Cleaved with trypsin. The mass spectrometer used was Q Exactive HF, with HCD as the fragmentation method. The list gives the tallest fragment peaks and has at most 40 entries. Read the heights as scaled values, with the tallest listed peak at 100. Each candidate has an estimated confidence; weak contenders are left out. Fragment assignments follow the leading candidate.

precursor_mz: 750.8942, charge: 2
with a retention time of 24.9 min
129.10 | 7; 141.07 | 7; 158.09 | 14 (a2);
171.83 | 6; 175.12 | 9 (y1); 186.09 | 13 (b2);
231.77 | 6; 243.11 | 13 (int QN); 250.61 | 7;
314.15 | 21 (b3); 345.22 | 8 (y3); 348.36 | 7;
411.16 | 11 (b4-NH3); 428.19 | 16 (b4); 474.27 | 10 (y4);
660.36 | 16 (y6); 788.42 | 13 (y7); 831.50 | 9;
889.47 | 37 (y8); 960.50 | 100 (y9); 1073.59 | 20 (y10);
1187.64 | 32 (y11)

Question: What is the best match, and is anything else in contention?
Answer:
1. NAQNIATQSVEVAR (confidence 99%)

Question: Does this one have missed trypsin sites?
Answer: None present.

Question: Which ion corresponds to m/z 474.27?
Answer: m/z 474.27 = y4; the last 4 residues (EVAR), charge 1+.

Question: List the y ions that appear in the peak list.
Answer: y1, y3, y4, y6, y7, y8, y9, y10 and y11.

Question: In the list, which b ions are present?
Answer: b2, b3 and b4.